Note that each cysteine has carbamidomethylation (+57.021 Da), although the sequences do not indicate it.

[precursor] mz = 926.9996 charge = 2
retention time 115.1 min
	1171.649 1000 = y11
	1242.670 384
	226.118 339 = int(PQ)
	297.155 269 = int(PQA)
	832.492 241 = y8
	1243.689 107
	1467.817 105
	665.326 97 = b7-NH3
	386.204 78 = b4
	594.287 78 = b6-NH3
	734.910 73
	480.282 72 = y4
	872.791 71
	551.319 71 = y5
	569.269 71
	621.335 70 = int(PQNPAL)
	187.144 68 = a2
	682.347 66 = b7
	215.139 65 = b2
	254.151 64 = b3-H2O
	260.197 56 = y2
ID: LTGNPQAPQNPALAGYLK - probable
Calculated mass: 1851.9843 Da | Explained intensity: 76% | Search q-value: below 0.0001 | Protein match: DUF2066 domain-containing protein (PA0946, Q9I512) | Position in protein: 56-73 | Protein's organism: Pseudomonas aeruginosa | Observed mass: 1851.985 Da

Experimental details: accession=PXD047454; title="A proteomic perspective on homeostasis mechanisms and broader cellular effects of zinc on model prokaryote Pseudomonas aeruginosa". Sample species: Pseudomonas aeruginosa PAO1. Recorded for this sample: material: cells; medium: M9 minimal medium; time: 16 h (mid-log phase). The sample was digested using trypsin. Spectra from Q Exactive.